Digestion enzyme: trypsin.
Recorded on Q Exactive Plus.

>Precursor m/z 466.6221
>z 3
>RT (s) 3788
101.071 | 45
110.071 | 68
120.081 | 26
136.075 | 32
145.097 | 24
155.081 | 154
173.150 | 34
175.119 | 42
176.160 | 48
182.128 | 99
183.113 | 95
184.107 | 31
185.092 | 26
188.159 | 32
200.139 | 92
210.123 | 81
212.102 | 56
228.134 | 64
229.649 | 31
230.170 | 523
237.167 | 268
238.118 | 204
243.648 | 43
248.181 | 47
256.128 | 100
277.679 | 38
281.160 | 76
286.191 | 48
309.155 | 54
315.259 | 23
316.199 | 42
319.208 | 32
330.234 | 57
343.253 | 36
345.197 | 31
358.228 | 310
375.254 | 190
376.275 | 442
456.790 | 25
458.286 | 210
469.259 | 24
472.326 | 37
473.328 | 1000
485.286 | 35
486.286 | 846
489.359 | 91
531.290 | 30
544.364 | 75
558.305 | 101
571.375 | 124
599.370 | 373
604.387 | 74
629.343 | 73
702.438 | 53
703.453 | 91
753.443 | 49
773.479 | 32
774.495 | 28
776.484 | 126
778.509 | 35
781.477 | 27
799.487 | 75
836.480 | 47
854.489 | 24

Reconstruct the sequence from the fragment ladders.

The precursor ion at m/z 466.6221 carries charge 3+, so its neutral mass is 1396.844 Da.

y ladder, starting at 19.018 for water plus a proton, read from the C-terminus:
y1 376.275: +357.257 = K(+229.16)
y2 473.328: +97.053 = P
y3 544.364: +71.036 = A
y5 702.438: +158.074 = possibly A + S, or G + T (order not shown)
y6 799.487: +97.049 = P
Last y -> MH+ (whole peptide): 598.36 = a stretch of undetermined residues

Stepping through the b ions from the N-terminus, beginning from a proton (1.007):
b1 358.228: +357.221 = Q with the terminal +229.16
b2 486.286: +128.058 = Q
b3 599.370: +113.084 = L/I
b5 753.443: +154.073 = possibly G + P (order not shown)
b6 854.489: +101.046 = T
From the final b ion to the full peptide (MH+, water subtracted): 525.35 = a stretch of undetermined residues

b 753.443 plus y 702.438 differs from the neutral mass plus two protons by 57.02 = G

The peptide comes out as [TMT6plex]-QQIPGTAPK[TMT6plex], calculated mass 1396.844 Da. Note that the steps do not separate L from I.

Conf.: high
Alternatives: [TMT6plex]-QQLPGTAPK[TMT6plex], very low
Annotation, taking the likeliest candidate: 101.071 imm Q, 155.081 internal PG, 230.170 intact tag, 237.167 y2++, 238.118 internal PGT-H2O, 256.128 internal PGT, 330.234 a1+, 358.228 b1+, 376.275 y1+, 456.790 y7++, 469.259 b2-NH3+, 473.328 y2+, 486.286 b2+, 544.364 y3+, 571.375 a3+, 599.370 b3+, 702.438 y5+, 753.443 b5+, 781.477 y6-H2O+, 799.487 y6+, 836.480 b6-H2O+, 854.489 b6+